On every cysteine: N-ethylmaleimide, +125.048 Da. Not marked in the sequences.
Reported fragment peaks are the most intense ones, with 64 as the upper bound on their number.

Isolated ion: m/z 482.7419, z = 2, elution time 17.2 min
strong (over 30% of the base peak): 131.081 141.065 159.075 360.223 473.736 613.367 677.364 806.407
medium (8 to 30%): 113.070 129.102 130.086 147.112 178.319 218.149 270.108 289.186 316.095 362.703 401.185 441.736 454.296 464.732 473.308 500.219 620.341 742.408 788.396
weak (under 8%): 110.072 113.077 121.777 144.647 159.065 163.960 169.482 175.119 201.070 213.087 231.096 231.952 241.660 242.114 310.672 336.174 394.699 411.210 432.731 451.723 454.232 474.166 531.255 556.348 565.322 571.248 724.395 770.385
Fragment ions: y(1) at 147.112, y(2) at 218.149, y(3) at 289.186, y(4) at 360.223, y(5) at 473.308, y(6) at 620.341, y(6)^2+ at 310.672, y(7) at 677.364, y(8) at 806.407, y(9)^2+ at 454.232, b(2) at 159.075, y(1)-18 at 129.102, y(1)-17 at 130.086, y(6)-64 at 556.348, y(7)-64 at 613.367, y(8)-64 at 742.408, y(8)-18 at 788.396, y(8)-18^2+ at 394.699, b(2)-18 at 141.065, b(3)-18 at 270.108, b(5)-18 at 474.166, a(2) at 131.081, p-18^2+ at 473.736, internal TE-18 at 213.087, internal TE at 231.096
First choice: GTEGM(+15.99)IAAAK
Reliability: 99%
Modified residues: oxidation on M5; Theoretical neutral mass: 963.4695 Da; Backbone bonds with an ion: 9 of 9; Stretches of unproven order: none

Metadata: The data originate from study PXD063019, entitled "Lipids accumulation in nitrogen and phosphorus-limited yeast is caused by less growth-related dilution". The study's record names Yarrowia lipolytica and Rhodotorula toruloides. Digestion: trypsin. Which fragmentation method? HCD.